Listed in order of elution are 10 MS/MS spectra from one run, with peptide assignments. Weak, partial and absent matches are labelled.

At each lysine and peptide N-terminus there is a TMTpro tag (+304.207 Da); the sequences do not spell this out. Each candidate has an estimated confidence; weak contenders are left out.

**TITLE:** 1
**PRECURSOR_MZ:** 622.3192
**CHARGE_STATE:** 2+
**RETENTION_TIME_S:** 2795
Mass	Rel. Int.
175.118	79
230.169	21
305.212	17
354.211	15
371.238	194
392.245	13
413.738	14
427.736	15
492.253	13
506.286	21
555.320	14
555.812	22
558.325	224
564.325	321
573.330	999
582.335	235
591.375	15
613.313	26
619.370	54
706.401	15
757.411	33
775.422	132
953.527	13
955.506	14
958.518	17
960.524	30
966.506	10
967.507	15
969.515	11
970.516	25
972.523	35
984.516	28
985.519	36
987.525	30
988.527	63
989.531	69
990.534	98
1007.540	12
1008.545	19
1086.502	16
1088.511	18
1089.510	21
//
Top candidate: SNLSS[Phospho]PVR - high
Formula: C43[13C]7H88N13[15N]2O19P; Calculated monoisotopic mass: 1242.6294 Da; Measured neutral mass: 1242.624 Da; Order not fixed by the main ion series: P6-V7
Marked peaks: y1 at 175.118 | intact tag at 305.212 | y3-NH3 at 354.211 | y3 at 371.238 | b1 at 392.245 | b2 at 506.286 | prec-H3PO4 2+ at 573.330 | a3 at 591.375 | prec-H2O 2+ at 613.313 | b3 at 619.370 | b4 at 706.401 | b5-H3PO4 at 775.422

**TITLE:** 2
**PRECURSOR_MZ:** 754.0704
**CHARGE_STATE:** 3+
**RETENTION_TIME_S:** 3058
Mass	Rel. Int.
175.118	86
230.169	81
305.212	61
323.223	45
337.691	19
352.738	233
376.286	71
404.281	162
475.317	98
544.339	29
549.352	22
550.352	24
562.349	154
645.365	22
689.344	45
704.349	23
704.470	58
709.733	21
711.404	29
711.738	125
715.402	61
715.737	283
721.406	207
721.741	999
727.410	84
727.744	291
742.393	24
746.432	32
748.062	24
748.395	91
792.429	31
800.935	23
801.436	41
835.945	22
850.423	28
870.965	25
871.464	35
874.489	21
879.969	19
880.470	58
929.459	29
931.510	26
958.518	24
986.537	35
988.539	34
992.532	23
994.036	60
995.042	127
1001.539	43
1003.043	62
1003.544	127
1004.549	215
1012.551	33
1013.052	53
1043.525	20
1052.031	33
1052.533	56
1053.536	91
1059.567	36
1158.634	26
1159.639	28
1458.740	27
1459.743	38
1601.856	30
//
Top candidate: VASPSQGQVGSSS[Phospho]PKR - fairly high
Formula: C80[13C]14H161N24[15N]4O33P; Calculated monoisotopic mass: 2259.1870 Da; Measured neutral mass: 2259.189 Da; Order not fixed by the main ion series: P4-S5, G10-S12, P14-K15
Marked peaks: y1 at 175.118 | intact tag at 305.212 | y3 2+ at 352.738 | a1 at 376.286 | b1 at 404.281 | b2 at 475.317 | b3-H2O at 544.339 | b3 at 562.349 | y3 at 704.470 | prec-H3PO4 3+ at 721.406 | b5 at 746.432 | prec-H2O 3+ at 748.062 | prec-NH3 3+ at 748.395 | y13-H3PO4 2+ at 800.935 | y13-H3PO4 2+ isotope at 801.436 | y4 at 871.464 | b6 at 874.489 | y15-H3PO4 2+ at 879.969 | b7 at 931.510 | b8 at 1059.567 | b9 at 1158.634 | b9 isotope at 1159.639 | b13-H3PO4 at 1458.740 | b13-H3PO4 isotope at 1459.743

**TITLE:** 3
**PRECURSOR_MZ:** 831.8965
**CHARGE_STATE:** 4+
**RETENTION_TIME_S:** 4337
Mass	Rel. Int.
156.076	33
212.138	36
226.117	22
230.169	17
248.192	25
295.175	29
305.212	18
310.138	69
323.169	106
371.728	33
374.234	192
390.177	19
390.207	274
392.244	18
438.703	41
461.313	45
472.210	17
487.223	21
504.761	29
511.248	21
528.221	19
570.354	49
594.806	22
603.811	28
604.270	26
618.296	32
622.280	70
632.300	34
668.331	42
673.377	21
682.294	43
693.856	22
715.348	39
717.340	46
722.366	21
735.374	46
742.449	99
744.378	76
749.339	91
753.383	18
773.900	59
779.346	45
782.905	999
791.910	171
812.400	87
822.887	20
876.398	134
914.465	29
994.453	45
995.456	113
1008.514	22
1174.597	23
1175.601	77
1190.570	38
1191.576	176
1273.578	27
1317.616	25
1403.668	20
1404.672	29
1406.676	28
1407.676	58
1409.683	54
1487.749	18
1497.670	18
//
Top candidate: RPTT[Phospho]PAPTPTTPPQPPDPSQPPPGPM[Oxidation]QH - medium or RPT[Phospho]TPAPTPTTPPQPPDPSQPPPGPM[Oxidation]QH - very low
The doubt is over which residue is modified.
Measured neutral mass: 3323.557 Da
Marked peaks (top candidate): y1 at 156.076 | intact tag at 305.212 | PPD internal at 310.138 | PPQ internal at 323.169 | b4-H3PO4 2+ at 371.728 | y7 2+ at 390.177 | y8 2+ at 438.703 | b1 at 461.313 | b6 2+ at 504.761 | y4 at 528.221 | b8-H2O 2+ at 594.806 | b8 2+ at 603.811 | y6-CH4SO at 618.296 | PPDPSQ internal at 622.280 | PPQPPD internal at 632.300 | y6 at 682.294 | b10-H2O 2+ at 693.856 | y7-CH4SO at 715.348 | y14-CH4SO 2+ at 717.340 | b4-H3PO4 at 742.449 | b11-H2O 2+ at 744.378 | y14 2+ at 749.339 | b11 2+ at 753.383 | y7 at 779.346 | y8-CH4SO at 812.400 | y8 at 876.398 | b14 2+ at 914.465 | b6 at 1008.514 | b11-H2O at 1487.749 | y14 at 1497.670

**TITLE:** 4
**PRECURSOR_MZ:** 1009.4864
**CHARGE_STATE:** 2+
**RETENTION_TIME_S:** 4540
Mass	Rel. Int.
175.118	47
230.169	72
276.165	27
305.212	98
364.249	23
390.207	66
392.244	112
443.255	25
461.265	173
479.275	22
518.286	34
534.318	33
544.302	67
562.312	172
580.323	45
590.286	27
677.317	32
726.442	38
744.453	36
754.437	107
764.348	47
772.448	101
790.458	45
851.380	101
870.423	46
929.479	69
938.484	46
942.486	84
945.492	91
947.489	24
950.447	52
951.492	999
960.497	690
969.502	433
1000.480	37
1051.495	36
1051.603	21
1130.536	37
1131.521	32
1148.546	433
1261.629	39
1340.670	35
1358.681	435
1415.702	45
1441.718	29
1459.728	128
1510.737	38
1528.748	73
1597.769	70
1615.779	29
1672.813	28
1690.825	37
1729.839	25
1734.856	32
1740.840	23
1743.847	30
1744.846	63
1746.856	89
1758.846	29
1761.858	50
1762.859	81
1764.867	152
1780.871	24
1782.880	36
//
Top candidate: SST[Phospho]PLPTVSSSAENTR - medium or SS[Phospho]TPLPTVSSSAENTR - very low
The doubt is over which residue is modified.
Measured neutral mass: 2016.958 Da
Marked peaks (top candidate): y1 at 175.118 | y2 at 276.165 | intact tag at 305.212 | a1 at 364.249 | y3 at 390.207 | b1 at 392.244 | b2-H2O at 461.265 | b2 at 479.275 | b3-H3PO4 at 562.312 | y5 at 590.286 | y6 at 677.317 | y7 at 764.348 | b5-H3PO4 at 772.448 | y8 at 851.380 | b5 at 870.423 | y9 at 950.447 | prec-H3PO4 2+ at 960.497 | prec-H2O 2+ at 1000.480 | y10 at 1051.495 | y11-H2O at 1130.536 | y11-NH3 at 1131.521 | y11 at 1148.546 | y12 at 1261.629 | y13-H2O at 1340.670 | y13 at 1358.681 | y14-H3PO4 at 1441.718 | y15-H3PO4 at 1528.748

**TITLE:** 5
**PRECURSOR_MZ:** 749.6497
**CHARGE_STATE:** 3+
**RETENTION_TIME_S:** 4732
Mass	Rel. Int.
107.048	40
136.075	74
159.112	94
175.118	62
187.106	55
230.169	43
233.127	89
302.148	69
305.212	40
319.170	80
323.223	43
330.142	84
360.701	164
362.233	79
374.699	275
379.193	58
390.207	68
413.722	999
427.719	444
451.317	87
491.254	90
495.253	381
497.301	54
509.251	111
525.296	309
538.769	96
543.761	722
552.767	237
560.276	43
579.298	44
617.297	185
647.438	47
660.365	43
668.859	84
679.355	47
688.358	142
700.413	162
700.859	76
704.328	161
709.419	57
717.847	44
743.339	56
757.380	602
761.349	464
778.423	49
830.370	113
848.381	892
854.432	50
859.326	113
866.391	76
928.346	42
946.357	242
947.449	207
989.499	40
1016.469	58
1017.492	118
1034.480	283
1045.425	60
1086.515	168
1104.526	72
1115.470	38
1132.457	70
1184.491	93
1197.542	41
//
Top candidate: GYYS[Phospho]PYSVSGSGS[Phospho]TAGSR - fairly high
Formula: C84[13C]7H138N22[15N]2O38P2; Calculated monoisotopic mass: 2245.9255 Da; Measured neutral mass: 2245.927 Da; Order not fixed by the main ion series: S4-Y6, G10-S13, G16-S17
Marked peaks: immonium Y at 136.075 | SV-CO internal at 159.112 | y1 at 175.118 | SV internal at 187.106 | y3-NH3 at 302.148 | intact tag at 305.212 | y3 at 319.170 | b1 at 362.233 | y4 at 390.207 | y5 at 491.254 | a2 at 497.301 | b2 at 525.296 | y6-H3PO4 at 560.276 | y7-H3PO4 at 617.297 | a3 at 660.365 | b3 at 688.358 | y8-H3PO4 at 704.328 | b4-H3PO4 at 757.380 | y9-H3PO4 at 761.349 | y10-H3PO4 at 848.381 | b5-H3PO4 at 854.432 | y9 at 859.326 | y10-H2O at 928.346 | y10 at 946.357 | y11-H3PO4 at 947.449 | b6-H3PO4 at 1017.492 | y12-H3PO4 at 1034.480 | y11 at 1045.425 | b7-H3PO4 at 1104.526 | b6 at 1115.470 | y12 at 1132.457 | b7-H2O at 1184.491 | y13-H3PO4 at 1197.542

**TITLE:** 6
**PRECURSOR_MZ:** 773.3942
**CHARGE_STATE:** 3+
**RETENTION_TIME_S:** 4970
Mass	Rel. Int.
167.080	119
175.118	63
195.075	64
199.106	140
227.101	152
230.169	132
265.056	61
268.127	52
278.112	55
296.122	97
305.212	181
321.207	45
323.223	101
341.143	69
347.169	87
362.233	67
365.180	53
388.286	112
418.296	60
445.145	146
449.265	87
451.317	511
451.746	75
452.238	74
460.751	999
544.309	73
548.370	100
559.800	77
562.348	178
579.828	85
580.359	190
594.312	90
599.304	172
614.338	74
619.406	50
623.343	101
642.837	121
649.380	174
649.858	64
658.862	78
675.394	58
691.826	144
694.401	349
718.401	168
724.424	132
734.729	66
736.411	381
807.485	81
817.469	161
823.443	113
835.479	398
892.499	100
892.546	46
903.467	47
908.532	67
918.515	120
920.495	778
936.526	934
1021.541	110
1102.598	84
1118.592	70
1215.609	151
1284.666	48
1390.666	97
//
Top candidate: GSLSSVTPS[Phospho]PTPENEK - high
Formula: C84[13C]14H163N20[15N]4O37P; Calculated monoisotopic mass: 2317.1700 Da; Measured neutral mass: 2317.161 Da; Order not fixed by the main ion series: P8-S9
Marked peaks: TP internal at 199.106 | PE internal at 227.101 | PS[Phospho] internal at 265.056 | intact tag at 305.212 | PEN internal at 341.143 | b1 at 362.233 | b2 at 449.265 | y1 at 451.317 | y5-H2O 2+ at 451.746 | y5-NH3 2+ at 452.238 | y5 2+ at 460.751 | y7 2+ at 559.800 | b3 at 562.348 | y2 at 580.359 | y8-H3PO4 2+ at 594.312 | y9-H3PO4 2+ at 642.837 | b4 at 649.380 | y9 2+ at 691.826 | y3 at 694.401 | b5-H2O at 718.401 | b5 at 736.411 | a6 at 807.485 | b6-H2O at 817.469 | y4 at 823.443 | b6 at 835.479 | y5-NH3 at 903.467 | a7 at 908.532 | b7-H2O at 918.515 | y5 at 920.495 | b7 at 936.526 | y6 at 1021.541 | b9-H3PO4 at 1102.598 | y7 at 1118.592 | y9-H3PO4 at 1284.666

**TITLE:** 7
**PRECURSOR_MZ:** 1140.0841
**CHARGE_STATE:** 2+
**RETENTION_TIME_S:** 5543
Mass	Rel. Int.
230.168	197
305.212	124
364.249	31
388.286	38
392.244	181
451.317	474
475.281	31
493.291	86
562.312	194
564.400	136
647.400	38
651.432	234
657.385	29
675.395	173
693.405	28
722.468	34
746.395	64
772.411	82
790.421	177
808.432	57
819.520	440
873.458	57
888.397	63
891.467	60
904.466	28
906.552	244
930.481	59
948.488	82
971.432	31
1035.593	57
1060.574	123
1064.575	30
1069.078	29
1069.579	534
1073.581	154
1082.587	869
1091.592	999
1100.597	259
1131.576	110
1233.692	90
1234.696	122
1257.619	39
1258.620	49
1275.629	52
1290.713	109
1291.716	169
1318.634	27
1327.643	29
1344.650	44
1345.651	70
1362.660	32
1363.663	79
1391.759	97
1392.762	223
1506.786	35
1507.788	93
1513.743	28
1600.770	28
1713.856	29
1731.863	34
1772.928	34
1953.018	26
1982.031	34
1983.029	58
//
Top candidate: STS[Phospho]IDTGPTESPASLK - high
Formula: C82[13C]14H162N19[15N]4O37P; Calculated monoisotopic mass: 2278.1591 Da; Measured neutral mass: 2278.154 Da; Order not fixed by the main ion series: S3-I4, P8-T9
Marked peaks: intact tag at 305.212 | a1 at 364.249 | b1 at 392.244 | y1 at 451.317 | b2-H2O at 475.281 | b2 at 493.291 | b3-H3PO4 at 562.312 | y2 at 564.400 | y3 at 651.432 | b4-H3PO4 at 675.395 | y4 at 722.468 | b5-H3PO4 at 790.421 | y5 at 819.520 | b5 at 888.397 | b6-H3PO4 at 891.467 | y6 at 906.552 | b7-H3PO4 at 948.488 | b6-H2O at 971.432 | y7 at 1035.593 | prec-NH3 2+ at 1131.576 | y9 at 1233.692 | y9 isotope at 1234.696 | b10-H3PO4 at 1275.629 | y10 at 1290.713 | y10 isotope at 1291.716 | b11-H3PO4 at 1362.660 | y11 at 1391.759 | y12 at 1506.786

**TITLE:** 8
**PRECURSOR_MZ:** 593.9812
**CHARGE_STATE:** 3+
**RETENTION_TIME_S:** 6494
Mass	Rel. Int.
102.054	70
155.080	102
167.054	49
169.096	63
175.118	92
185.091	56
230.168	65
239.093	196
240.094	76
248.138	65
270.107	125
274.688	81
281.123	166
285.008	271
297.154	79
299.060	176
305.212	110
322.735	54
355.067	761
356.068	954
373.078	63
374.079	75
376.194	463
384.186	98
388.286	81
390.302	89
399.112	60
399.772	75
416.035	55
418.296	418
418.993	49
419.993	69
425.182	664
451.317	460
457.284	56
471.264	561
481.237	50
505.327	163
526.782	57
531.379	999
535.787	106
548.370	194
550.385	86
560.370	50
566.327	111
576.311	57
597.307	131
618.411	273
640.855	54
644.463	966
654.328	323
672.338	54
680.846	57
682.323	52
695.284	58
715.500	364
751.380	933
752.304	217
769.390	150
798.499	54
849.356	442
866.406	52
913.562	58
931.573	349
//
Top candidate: LLLATDPGGS[Phospho]PAQR - high
Formula: C68[13C]7H128N19[15N]2O26P; Calculated monoisotopic mass: 1778.9253 Da; Measured neutral mass: 1778.922 Da; Order not fixed by the main ion series: T5-D6, G9-S10, P11-Q13
Marked peaks: PG internal at 155.080 | PA internal at 169.096 | y1 at 175.118 | DPG internal at 270.107 | PAQ internal at 297.154 | intact tag at 305.212 | y8-H3PO4 2+ at 376.194 | a1 at 390.302 | b1 at 418.296 | y8 2+ at 425.182 | y4 at 471.264 | b2 at 531.379 | y6-H3PO4 at 597.307 | b3 at 644.463 | y7-H3PO4 at 654.328 | y6 at 695.284 | b4 at 715.500 | y8-H3PO4 at 751.380 | y7 at 752.304 | y8 at 849.356 | y9-H3PO4 at 866.406 | b6-H2O at 913.562 | b6 at 931.573

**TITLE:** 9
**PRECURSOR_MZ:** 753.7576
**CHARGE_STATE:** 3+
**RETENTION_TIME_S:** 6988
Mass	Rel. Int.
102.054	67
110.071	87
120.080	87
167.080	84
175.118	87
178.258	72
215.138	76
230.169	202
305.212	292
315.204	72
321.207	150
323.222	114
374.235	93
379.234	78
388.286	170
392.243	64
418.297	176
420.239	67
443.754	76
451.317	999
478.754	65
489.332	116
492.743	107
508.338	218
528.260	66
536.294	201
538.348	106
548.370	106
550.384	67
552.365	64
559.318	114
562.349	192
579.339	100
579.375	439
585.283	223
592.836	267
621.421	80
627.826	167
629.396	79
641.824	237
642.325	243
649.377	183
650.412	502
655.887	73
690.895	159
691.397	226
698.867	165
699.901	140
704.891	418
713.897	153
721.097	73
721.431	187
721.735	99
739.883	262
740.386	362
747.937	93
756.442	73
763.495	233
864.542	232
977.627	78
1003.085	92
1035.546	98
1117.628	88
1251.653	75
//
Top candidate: RVS[Phospho]QEANLLTLAQK - high
Formula: C83[13C]14H170N23[15N]4O31P; Calculated monoisotopic mass: 2258.2645 Da; Measured neutral mass: 2258.251 Da; Order not fixed by the main ion series: R1-E5
Marked peaks: immonium E at 102.054 | LT internal at 215.138 | intact tag at 305.212 | b3-H3PO4 2+ at 315.204 | b4-H3PO4 2+ at 379.234 | b5-H3PO4 2+ at 443.754 | y1 at 451.317 | b5 2+ at 492.743 | b6 2+ at 528.260 | b7-H3PO4 2+ at 536.294 | y2-NH3 at 562.349 | y2 at 579.375 | b7 2+ at 585.283 | b8-H3PO4 2+ at 592.836 | b3-H3PO4 at 629.396 | b8 2+ at 641.824 | b8 2+ isotope at 642.325 | b9-H3PO4 2+ at 649.377 | y3 at 650.412 | b10-H3PO4 2+ at 699.901 | prec-H3PO4 3+ at 721.097 | b10-H2O 2+ at 739.883 | b10-H2O 2+ isotope at 740.386 | b11-H3PO4 2+ at 756.442 | y4 at 763.495 | y5 at 864.542 | y6 at 977.627

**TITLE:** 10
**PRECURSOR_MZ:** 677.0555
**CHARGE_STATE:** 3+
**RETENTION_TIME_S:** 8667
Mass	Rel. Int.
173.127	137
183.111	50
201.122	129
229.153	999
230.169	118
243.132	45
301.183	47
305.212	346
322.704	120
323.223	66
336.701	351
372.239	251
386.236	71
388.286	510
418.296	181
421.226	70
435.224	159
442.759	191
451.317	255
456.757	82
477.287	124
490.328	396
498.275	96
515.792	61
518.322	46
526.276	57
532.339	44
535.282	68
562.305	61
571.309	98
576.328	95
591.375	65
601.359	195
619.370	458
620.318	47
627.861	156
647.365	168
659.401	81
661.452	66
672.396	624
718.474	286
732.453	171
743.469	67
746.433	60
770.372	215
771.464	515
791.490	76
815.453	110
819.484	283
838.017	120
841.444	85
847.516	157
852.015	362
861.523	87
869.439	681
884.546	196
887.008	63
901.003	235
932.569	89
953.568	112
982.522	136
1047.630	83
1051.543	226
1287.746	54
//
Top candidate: LGGS[Phospho]AVISLEGKPL - high
Formula: C76[13C]14H156N17[15N]4O28P; Calculated monoisotopic mass: 2028.1517 Da; Measured neutral mass: 2028.145 Da; Order not fixed by the main ion series: S4-A5, S8-L9, P13-L14
Marked peaks: IS-CO internal at 173.127 | IS-H2O internal at 183.111 | IS internal at 201.122 | y2 at 229.153 | LE internal at 243.132 | intact tag at 305.212 | b1 at 418.296 | GK internal at 490.328 | b3 at 532.339 | b4-H3PO4 at 601.359 | EGK internal at 619.370 | y3 at 661.452 | b5-H3PO4 at 672.396 | y4 at 718.474 | LEGK internal at 732.453 | b5 at 770.372 | b6-H3PO4 at 771.464 | a6 at 841.444 | y5 at 847.516 | b12-H3PO4 2+ at 852.015 | b6 at 869.439 | b7-H3PO4 at 884.546 | b12 2+ at 901.003 | b7 at 982.522 | y7 at 1047.630 | b8-H2O at 1051.543

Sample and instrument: TMT-labelled peptides enriched for phosphopeptides (pS/pT/pY), fractionated, analysed by LC-MS with a 180 min gradient. Sample details: fraction: 5. Proteolysis: trypsin. Fragmentation used: HCD.